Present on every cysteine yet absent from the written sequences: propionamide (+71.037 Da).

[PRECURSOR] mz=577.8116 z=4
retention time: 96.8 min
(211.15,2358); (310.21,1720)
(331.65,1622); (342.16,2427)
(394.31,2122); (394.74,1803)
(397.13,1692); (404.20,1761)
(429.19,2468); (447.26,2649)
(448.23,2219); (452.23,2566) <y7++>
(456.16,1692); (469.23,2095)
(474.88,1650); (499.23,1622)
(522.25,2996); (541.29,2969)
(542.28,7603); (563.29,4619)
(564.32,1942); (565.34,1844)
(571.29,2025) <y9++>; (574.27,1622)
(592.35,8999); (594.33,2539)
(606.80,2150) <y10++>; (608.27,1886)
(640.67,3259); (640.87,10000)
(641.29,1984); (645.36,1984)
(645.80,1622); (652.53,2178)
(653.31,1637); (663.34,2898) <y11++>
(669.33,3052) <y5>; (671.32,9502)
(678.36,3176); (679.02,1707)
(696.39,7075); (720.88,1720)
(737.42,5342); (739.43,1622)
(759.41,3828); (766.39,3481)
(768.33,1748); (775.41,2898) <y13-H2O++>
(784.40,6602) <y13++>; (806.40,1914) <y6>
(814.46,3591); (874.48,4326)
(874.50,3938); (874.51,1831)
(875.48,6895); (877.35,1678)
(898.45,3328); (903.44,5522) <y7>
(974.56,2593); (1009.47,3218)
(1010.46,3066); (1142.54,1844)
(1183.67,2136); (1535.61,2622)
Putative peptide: YIITLHELLAHTPHEHVER - 85%
Mass error: +2.1 ppm
Share of listed intensity explained: 15%
Precursor neutral mass: 2307.217 Da
Residues the ladder does not order: Y1-H6, E7-L8, H11-T12, E15-R19

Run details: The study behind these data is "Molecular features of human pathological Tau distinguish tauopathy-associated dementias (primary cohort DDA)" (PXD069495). Sample origin: Homo sapiens. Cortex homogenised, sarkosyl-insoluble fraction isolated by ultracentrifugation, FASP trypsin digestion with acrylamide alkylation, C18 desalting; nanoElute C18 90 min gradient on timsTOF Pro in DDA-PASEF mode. Sample conditions: material: cerebral cortex; clinical group: Alzheimer disease; extract: sarkosyl-insoluble fraction. Peptides were generated by digestion with trypsin. Measured on timsTOF Pro.